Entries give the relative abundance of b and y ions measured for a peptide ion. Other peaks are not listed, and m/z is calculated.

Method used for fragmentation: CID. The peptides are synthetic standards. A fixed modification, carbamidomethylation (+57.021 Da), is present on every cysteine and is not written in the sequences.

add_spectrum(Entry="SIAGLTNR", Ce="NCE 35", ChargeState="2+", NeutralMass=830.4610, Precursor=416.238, data=[
    (175.12, 11, "y_1"),
    (201.12, 344, "b_2"),
    (252.15, 2, "y_4(2+)"),
    (272.16, 103, "b_3"),
    (289.16, 37, "y_2"),
    (316.18, 96, "y_6(2+)"),
    (329.18, 30, "b_4"),
    (372.72, 5, "y_7(2+)"),
    (390.21, 216, "y_3"),
    (442.27, 80, "b_5"),
    (503.29, 54, "y_4"),
    (543.31, 22, "b_6"),
    (560.32, 205, "y_5"),
    (631.35, 999, "y_6"),
    (657.36, 3, "b_7"),
    (744.44, 1, "y_7")
])

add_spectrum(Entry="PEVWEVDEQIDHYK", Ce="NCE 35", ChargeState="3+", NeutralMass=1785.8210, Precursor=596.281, data=[
    (224.12, 12, "y_3(2+)"),
    (227.10, 146, "b_2"),
    (310.18, 86, "y_2"),
    (326.17, 113, "b_3"),
    (338.18, 26, "y_5(2+)"),
    (402.21, 36, "y_6(2+)"),
    (447.24, 87, "y_3"),
    (466.73, 100, "y_7(2+)"),
    (512.25, 58, "b_4"),
    (524.24, 113, "y_8(2+)"),
    (562.26, 202, "y_4"),
    (573.77, 164, "y_9(2+)"),
    (638.30, 58, "y_10(2+)"),
    (641.29, 162, "b_5"),
    (675.35, 175, "y_5"),
    (731.34, 501, "y_11(2+)"),
    (739.33, 129, "b_12(2+)"),
    (740.36, 329, "b_6"),
    (780.87, 999, "y_12(2+)"),
    (803.40, 102, "y_6"),
    (820.86, 31, "b_13(2+)"),
    (845.39, 266, "y_13(2+)"),
    (855.39, 139, "b_7"),
    (932.45, 54, "y_7"),
    (984.43, 25, "b_8"),
    (1047.47, 74, "y_8"),
    (1112.49, 40, "b_9"),
    (1146.54, 32, "y_9"),
    (1225.57, 2, "b_10"),
    (1275.59, 10, "y_10"),
    (1340.60, 11, "b_11")
])

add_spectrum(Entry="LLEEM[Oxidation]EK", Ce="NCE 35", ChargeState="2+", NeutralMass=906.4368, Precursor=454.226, data=[
    (147.11, 3, "y_1"),
    (227.18, 236, "b_2"),
    (276.16, 5, "y_2"),
    (341.14, 7, "y_5(2+)"),
    (356.22, 29, "b_3"),
    (397.68, 32, "y_6(2+)"),
    (423.19, 21, "y_3"),
    (485.26, 9, "b_4"),
    (552.23, 100, "y_4"),
    (632.30, 5, "b_5"),
    (681.28, 999, "y_5"),
    (761.34, 9, "b_6"),
    (794.36, 87, "y_6")
])

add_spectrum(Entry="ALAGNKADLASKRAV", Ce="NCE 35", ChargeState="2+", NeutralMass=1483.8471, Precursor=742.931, data=[
    (256.17, 18, "b_3"),
    (313.19, 10, "b_4"),
    (345.22, 109, "y_3"),
    (371.20, 58, "b_8(2+)"),
    (372.74, 3, "y_7(2+)"),
    (427.23, 56, "b_5"),
    (430.25, 3, "y_8(2+)"),
    (463.26, 4, "b_10(2+)"),
    (465.77, 13, "y_9(2+)"),
    (473.32, 90, "y_4"),
    (506.77, 6, "b_11(2+)"),
    (529.82, 51, "y_10(2+)"),
    (555.32, 101, "b_6"),
    (560.35, 340, "y_5"),
    (586.84, 111, "y_11(2+)"),
    (615.35, 353, "y_12(2+)"),
    (626.36, 217, "b_7"),
    (631.39, 370, "y_6"),
    (648.87, 269, "b_13(2+)"),
    (650.87, 876, "y_13(2+)"),
    (684.39, 249, "b_14(2+)"),
    (707.41, 157, "y_14(2+)"),
    (744.47, 35, "y_7"),
    (854.47, 85, "b_9"),
    (859.50, 582, "y_8"),
    (925.51, 115, "b_10"),
    (930.54, 999, "y_9"),
    (1012.54, 31, "b_11"),
    (1058.63, 261, "y_10"),
    (1140.64, 84, "b_12"),
    (1172.67, 66, "y_11"),
    (1229.70, 109, "y_12"),
    (1300.73, 111, "y_13")
])